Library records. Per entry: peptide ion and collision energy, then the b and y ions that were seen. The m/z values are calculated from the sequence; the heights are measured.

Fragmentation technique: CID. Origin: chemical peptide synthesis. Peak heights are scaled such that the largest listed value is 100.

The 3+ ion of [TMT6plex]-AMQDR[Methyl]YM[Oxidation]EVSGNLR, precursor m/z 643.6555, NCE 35
230.137/21 = y4(2+)
273.653/5 = y5(2+)
288.203/8 = y2
301.207/12 = b1
323.188/2 = y6(2+)
387.709/5 = y7(2+)
402.246/6 = y3
423.229/29 = b5(2+)
432.248/12 = b2
459.267/19 = y4
461.227/5 = y8(2+)
504.760/7 = b6(2+)
542.758/15 = y9(2+)
546.299/46 = y5
560.306/22 = b3
578.278/17 = b7(2+)
627.817/94 = y10(2+)
645.368/4 = y6
675.333/100 = b4
685.330/4 = y11(2+)
692.334/27 = b9(2+)
735.850/19 = b10(2+)
749.359/8 = y12(2+)
764.360/10 = b11(2+)
774.410/26 = y7
814.880/20 = y13(2+)
821.382/86 = b12(2+)
845.450/24 = b5
877.924/56 = b13(2+)
921.446/10 = y8
1008.513/2 = b6
1084.509/6 = y9

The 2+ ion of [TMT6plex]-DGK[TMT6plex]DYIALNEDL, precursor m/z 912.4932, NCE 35
345.197/30 = b1
575.829/13 = b6(2+)
611.348/17 = b7(2+)
667.890/21 = b8(2+)
674.336/2 = y6
724.911/20 = b9(2+)
789.432/36 = b10(2+)
846.946/100 = b11(2+)
874.503/27 = b4
950.483/6 = y8
1037.567/3 = b5
1150.651/8 = b6
1221.688/5 = b7
1334.772/4 = b8
1479.789/39 = y11

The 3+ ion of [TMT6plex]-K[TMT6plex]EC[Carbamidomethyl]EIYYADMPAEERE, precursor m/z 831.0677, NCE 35
304.162/4 = y2
358.739/5 = b2(2+)
365.672/1 = y6(2+)
433.204/9 = y3
438.754/4 = b3(2+)
503.276/44 = b4(2+)
559.818/31 = b5(2+)
562.247/2 = y4
587.428/2 = b1
633.284/4 = y5
641.349/59 = b6(2+)
716.471/4 = b2
722.881/39 = b7(2+)
730.337/35 = y6
743.830/2 = y12(2+)
758.400/19 = b8(2+)
808.351/2 = y13(2+)
815.913/100 = b9(2+)
861.377/58 = y7
881.433/21 = b10(2+)
929.960/2 = b11(2+)
965.478/3 = b12(2+)
976.404/17 = y8
1005.544/4 = b4
1030.000/13 = b13(2+)
1047.441/20 = y9
1094.521/4 = b14(2+)
1118.628/5 = b5
1210.505/17 = y10
1281.691/4 = b6
1373.568/11 = y11
1486.652/3 = y12
1630.819/1 = b9
1761.859/1 = b10

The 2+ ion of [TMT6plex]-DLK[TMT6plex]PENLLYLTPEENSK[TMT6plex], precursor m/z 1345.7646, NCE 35
376.276/3 = y1
458.281/2 = b2
463.308/5 = y2
573.814/1 = y8(2+)
577.351/11 = y3
706.393/8 = y4
772.958/5 = b9(2+)
815.539/28 = b3
825.451/4 = y12(2+)
835.436/7 = y5
889.972/3 = y13(2+)
912.592/5 = b4
928.550/4 = b12(2+)
932.489/55 = y6
938.499/5 = y14(2+)
1033.536/32 = y7
1041.635/16 = b5
1057.593/3 = b14(2+)
1114.614/8 = b15(2+)
1117.128/14 = y15(2+)
1146.620/26 = y8
1155.677/7 = b6
1158.130/8 = b16(2+)
1173.670/100 = y16(2+)
1268.761/13 = b7
1309.684/80 = y9
1381.846/25 = b8
1422.768/10 = y10
1535.852/5 = y11
1544.909/24 = b9
1649.895/10 = y12
1657.993/38 = b10
1759.041/42 = b11
1778.937/2 = y13
1856.093/1 = b12
1875.990/52 = y14
1985.136/6 = b13